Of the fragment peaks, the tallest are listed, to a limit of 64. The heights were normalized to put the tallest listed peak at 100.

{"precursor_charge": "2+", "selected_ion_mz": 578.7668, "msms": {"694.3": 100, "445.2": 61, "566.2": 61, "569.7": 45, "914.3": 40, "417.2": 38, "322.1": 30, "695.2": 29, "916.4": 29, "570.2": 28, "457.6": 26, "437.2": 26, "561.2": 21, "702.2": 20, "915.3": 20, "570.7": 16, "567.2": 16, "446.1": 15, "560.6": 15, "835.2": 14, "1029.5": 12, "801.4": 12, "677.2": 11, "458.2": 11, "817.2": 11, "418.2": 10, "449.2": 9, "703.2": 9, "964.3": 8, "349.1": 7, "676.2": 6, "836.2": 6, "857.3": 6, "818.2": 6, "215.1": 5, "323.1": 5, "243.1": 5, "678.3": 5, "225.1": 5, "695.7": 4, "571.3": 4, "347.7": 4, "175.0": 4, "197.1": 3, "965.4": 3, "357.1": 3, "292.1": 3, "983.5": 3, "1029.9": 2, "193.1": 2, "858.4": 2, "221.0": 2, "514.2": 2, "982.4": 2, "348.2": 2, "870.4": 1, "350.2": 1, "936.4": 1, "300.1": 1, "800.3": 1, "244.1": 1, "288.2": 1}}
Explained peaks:
y(1) +R 175.0
y(2) +F 322.1
y(3) +D 437.2
y(4) +E 566.2
y(5) +Q 694.3
y(5)++ 347.7
y(6) +Y 857.3
y(7) +G 914.3
y(7)++ 457.6
b(2) +EL 243.1
b(3) +G 300.1
b(7) 835.2
b(8) +F 982.4
y(5)-H2O 676.2
y(5)-NH3 677.2
b(2)-H2O 225.1
b(4)-H2O 445.2
b(6)-H2O 702.2
b(7)-H2O 817.2
b(8)-H2O 964.3
a(2) 215.1
precursor-H2O++ 569.7
b(4)-H2O isotope 446.1
y(4) isotope 567.2
y(5)-NH3 isotope 678.3
y(5) isotope 695.2
b(6)-H2O isotope 703.2
b(7) isotope 836.2
y(6) isotope 858.4
y(7) isotope 915.3
Best hit: ELGYQEDFR - high, 99%
Mods: none; Precursor mass error: -0.5 ppm; Share of listed intensity explained: 70%; Protein's organism: Saccharomyces cerevisiae; Observed mass: 1155.519 Da; Order not shown by the fragments: E1-L2

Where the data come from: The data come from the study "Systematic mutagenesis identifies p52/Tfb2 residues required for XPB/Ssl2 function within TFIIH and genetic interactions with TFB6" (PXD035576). The biological source of the sample is Saccharomyces cerevisiae. Sample conditions: material: Rad3-protein A immunoprecipitate (TFIIH) from whole-cell extract; medium: CSM minus leucine; extract: IgG pull-down, TEV elution, trypsin digest. The proteins underwent trypsin digestion. The measurements were made on Orbitrap Eclipse. Low-resolution MS/MS; allow 0.5 m/z on fragment masses.